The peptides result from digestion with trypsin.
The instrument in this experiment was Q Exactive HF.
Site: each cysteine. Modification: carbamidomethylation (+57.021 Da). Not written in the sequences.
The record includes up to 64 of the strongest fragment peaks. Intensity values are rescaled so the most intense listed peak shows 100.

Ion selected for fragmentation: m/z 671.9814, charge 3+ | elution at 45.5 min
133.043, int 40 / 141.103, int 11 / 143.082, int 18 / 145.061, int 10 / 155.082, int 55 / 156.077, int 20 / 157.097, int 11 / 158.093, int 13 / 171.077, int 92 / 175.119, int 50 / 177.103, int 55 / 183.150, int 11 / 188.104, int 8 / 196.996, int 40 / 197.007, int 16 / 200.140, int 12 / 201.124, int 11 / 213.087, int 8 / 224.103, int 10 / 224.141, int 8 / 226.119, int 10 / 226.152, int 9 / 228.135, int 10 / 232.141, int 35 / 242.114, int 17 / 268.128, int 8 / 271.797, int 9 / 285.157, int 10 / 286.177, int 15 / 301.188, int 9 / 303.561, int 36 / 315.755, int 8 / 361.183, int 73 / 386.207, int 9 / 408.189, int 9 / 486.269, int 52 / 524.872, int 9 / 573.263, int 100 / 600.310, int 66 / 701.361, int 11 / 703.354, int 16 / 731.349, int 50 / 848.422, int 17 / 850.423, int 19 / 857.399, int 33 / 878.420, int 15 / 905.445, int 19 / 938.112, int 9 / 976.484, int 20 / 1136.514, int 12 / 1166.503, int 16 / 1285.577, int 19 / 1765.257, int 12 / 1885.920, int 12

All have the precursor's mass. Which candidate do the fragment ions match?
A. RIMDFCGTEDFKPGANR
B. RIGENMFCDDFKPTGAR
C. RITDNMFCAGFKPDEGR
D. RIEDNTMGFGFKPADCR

The answer is C.

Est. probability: 99%
Annotation: 133.043 = imm(C(cam)); 158.093 = y1-17; 175.119 = y1; 213.087 = int(PD); 232.141 = y2; 361.183 = y3; 486.269 = b4; 573.263 = y5; 600.310 = b5; 701.361 = y6; 703.354 = a6; 731.349 = b6; 848.422 = y7; 850.423 = a7; 878.420 = b7; 905.445 = y8; 976.484 = y9; 1136.514 = y10; 1166.503 = b10